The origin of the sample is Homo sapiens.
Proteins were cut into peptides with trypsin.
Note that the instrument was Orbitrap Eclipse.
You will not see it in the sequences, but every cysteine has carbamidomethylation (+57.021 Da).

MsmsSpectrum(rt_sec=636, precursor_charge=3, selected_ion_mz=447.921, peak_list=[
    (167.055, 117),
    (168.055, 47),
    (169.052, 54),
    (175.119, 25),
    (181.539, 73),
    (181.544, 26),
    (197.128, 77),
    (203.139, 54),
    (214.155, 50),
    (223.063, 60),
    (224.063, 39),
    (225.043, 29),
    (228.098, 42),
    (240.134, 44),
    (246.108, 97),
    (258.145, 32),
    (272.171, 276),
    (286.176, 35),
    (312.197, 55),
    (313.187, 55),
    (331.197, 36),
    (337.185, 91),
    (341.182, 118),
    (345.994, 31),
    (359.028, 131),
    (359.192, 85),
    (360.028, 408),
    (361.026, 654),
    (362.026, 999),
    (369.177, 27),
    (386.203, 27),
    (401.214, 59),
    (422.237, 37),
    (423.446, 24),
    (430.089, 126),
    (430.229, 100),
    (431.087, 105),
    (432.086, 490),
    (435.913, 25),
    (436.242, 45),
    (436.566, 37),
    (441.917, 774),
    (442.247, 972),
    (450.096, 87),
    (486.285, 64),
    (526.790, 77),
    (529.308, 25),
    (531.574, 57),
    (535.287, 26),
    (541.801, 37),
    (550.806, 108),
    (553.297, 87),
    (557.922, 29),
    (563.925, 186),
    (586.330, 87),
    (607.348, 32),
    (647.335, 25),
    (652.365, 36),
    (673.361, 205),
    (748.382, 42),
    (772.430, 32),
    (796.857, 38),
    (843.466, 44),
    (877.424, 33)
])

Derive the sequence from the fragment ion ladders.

The precursor, m/z 447.921 with charge state 3+, has neutral mass 1340.741 Da.

With water plus a proton (19.018) as the starting point, the y ladder from the C-terminus reads:
y1 175.119: +156.101 = R
y2 272.171: +97.052 = P
y3 401.214: +129.043 = E
y4 529.308: +128.094 = K
y5 586.330: +57.022 = G
y6 673.361: +87.031 = S
y7 772.430: +99.069 = V
y8 843.466: +71.036 = A
Beyond the last y ion, up to the whole peptide (MH+): 498.28 = a gap (residues unknown)

Partial sequence: <gap 498.28>AVSGKEPR.

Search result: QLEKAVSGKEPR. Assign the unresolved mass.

QLEK weighs 498.280, for the gap of 498.28.
Peptide mass: 1340.741 Da (calculated).

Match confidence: 0.99
Peak annotations: {"y1": 175.119, "a2": 214.155, "internal AVS-H2O": 240.134, "internal AVS": 258.145, "y2": 272.171, "y6++": 337.185, "y3": 401.214, "y8++": 422.237, "precursor-H2O+++": 441.917, "precursor-NH3+++": 442.247, "y9++": 486.285, "b10-H2O++": 526.790, "y4": 529.308, "y10-H2O++": 541.801, "y10++": 550.806, "b5-NH3": 553.297, "y5": 586.330, "y11++": 607.348, "b6-NH3": 652.365, "y6": 673.361, "y7": 772.430, "y8": 843.466}